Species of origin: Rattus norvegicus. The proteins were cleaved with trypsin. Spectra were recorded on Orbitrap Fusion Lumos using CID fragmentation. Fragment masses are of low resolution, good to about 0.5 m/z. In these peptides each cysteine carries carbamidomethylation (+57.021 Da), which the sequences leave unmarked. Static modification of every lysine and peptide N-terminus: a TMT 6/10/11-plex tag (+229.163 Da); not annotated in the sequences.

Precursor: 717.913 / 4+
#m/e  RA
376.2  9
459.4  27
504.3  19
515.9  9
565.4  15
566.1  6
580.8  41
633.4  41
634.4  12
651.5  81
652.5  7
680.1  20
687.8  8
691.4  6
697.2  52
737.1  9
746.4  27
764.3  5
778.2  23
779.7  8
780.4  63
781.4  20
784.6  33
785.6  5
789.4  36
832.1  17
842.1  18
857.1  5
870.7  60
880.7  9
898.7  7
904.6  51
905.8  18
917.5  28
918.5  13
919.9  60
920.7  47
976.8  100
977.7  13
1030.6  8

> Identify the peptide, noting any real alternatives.
AVCVLKGDGPVQGVIHFEQK [99%]

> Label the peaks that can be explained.
976.8 (b15(2+)); 651.5 (b8(2+)); 780.4 (y4); 919.9 (b14(2+)); 870.7 (b13(2+) or y14(2+)); 697.2 (b16(3+)); 580.8 (y14(3+)); 633.4 (y3); 789.4 (b18(3+)); 784.6 (y12(2+)); 917.5 (y5); 746.4 (b17(3+)); 459.4 (y5(2+)); 778.2 (b11(2+)); 680.1 (b9(2+)); 781.4 (y4 13C); 504.3 (y2); 842.1 (y13(2+) or b12(2+)); 832.1 (b19(3+)); 565.4 (b6(2+) or y7(2+)); 918.5 (y5 13C); 634.4 (y3 13C); 515.9 (y6(2+)); 376.2 (y1); 1030.6 (y6); 857.1 (y19(3+))

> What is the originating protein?
Superoxide dismutase [Cu-Zn] (Sod1, P07632), residues 5 to 24; number of other genes with the same peptide: 1.

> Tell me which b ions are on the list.
b8, b9, b11, b14, b15, b16, b17, b18 and b19.

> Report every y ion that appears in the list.
y1, y2, y3, y4, y5, y6, y12, y14 and y19.

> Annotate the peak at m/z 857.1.
The identity of the m/z 857.1 peak is y19(3+): the last 19 residues (VCVLKGDGPVQGVIHFEQK), charge 3+.